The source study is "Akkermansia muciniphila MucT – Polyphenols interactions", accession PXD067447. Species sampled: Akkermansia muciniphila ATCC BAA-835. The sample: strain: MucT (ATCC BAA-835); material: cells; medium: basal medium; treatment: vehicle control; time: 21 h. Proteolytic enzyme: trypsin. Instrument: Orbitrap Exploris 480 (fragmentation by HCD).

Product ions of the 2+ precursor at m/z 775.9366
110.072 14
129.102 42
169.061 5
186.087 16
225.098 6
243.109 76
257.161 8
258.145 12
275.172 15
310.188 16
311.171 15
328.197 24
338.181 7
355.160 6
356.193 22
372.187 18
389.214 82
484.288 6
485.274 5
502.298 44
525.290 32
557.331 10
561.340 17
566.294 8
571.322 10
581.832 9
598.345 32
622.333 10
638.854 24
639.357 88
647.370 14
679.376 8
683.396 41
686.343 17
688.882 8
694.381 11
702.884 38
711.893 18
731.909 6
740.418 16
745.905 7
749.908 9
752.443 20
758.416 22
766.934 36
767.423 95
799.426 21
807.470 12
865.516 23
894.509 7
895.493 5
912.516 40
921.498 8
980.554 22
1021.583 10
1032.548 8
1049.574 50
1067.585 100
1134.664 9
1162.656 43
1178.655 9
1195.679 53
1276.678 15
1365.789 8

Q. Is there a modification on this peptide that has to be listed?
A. No reportable modification.

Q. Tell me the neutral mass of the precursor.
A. Mass (neutral) 1549.859 Da, computed as (m/z − 1.00728) × 2.

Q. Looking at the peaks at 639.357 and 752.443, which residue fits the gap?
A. The gap amounts to 113.086; the matching residue is leucine or isoleucine (L/I) at residue mass 113.084.

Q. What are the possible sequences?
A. ANGLKSDLIHINQK (confident, 99%)

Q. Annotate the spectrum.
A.
110.072,immonium H
129.102,y(1)-H2O
169.061,b(2)-NH3
186.087,b(2)
225.098,b(3)-H2O
243.109,b(3)
257.161,y(2)-H2O
258.145,y(2)-NH3
275.172,y(2)
328.197,a(4)
338.181,b(4)-H2O
356.193,b(4)
372.187,y(3)-NH3
389.214,y(3)
484.288,b(5)
485.274,y(4)-NH3
502.298,y(4)
525.290,b(10)²⁺
571.322,b(6)
581.832,b(11)²⁺
598.345,y(10)²⁺
622.333,y(5)-NH3
638.854,b(12)²⁺
639.357,y(5)
683.396,y(12)²⁺
686.343,b(7)
702.884,b(13)²⁺
731.909,y(13)-NH3²⁺
740.418,y(13)²⁺
752.443,y(6)
766.934,precursor-H2O²⁺
767.423,precursor-NH3²⁺
799.426,b(8)
894.509,b(9)-H2O
895.493,b(9)-NH3
912.516,b(9)
980.554,y(8)
1021.583,a(10)
1032.548,b(10)-NH3
1049.574,b(10)
1067.585,y(9)
1134.664,a(11)
1162.656,b(11)
1178.655,y(10)-NH3
1195.679,y(10)
1365.789,y(12)

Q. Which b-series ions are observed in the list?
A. b2, b3, b4, b5, b6, b7, b8, b9, b10, b11, b12 and b13.

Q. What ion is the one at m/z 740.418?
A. The peak at m/z 740.418 is the ion y(13)²⁺, which here means the last 13 residues (NGLKSDLIHINQK), charge 2+.

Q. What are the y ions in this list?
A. y2, y3, y4, y5, y6, y8, y9, y10, y12 and y13.

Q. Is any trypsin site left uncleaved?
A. Missed sites: 1, after K5.